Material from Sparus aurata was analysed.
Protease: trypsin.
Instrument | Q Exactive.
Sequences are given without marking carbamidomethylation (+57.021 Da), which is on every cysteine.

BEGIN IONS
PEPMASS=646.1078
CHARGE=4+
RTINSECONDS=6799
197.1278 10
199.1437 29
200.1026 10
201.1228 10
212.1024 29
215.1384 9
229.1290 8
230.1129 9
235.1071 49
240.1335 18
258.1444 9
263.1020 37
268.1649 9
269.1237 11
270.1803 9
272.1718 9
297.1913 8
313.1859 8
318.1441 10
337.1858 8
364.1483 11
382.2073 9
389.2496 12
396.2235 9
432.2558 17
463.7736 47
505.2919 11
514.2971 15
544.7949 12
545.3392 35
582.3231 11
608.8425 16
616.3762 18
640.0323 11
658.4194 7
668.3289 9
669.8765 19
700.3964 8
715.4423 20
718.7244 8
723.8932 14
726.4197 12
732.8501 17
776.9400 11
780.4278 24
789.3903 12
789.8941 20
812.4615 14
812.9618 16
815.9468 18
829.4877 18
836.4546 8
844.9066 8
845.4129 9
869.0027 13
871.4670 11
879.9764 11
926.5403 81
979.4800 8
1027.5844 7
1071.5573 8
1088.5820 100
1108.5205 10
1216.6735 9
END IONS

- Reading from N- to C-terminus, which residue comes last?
  Arginine (R)

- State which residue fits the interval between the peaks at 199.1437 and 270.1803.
  Observed difference: 71.0366. Matching residue: alanine (A). Residue mass: 71.0371.

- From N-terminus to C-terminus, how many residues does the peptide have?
  Number of residues: 24.

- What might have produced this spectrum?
  VVATGPGLQQALTEKPNNFNIITR
P(correct): 0.99

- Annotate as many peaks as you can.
  199.1437 (b2), 212.1024 (internal GPG), 230.1129 (internal ATG), 268.1649 (internal PGL), 270.1803 (b3), 313.1859 (internal QAL), 389.2496 (y3), 396.2235 (internal PGLQ), 544.7949 (y9++), 582.3231 (b7), 608.8425 (y10++), 616.3762 (y5), 718.7244 (y19+++), 723.8932 (y12++), 780.4278 (y13++), 815.9468 (y14++), 871.4670 (y15-NH3++), 879.9764 (y15++), 1071.5573 (y9-NH3), 1088.5820 (y9), 1216.6735 (y10)

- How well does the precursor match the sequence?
  The error is -0.1 ppm relative to the theoretical m/z of 646.1079.

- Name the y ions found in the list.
  y3, y5, y9, y10, y12, y13, y14, y15 and y19.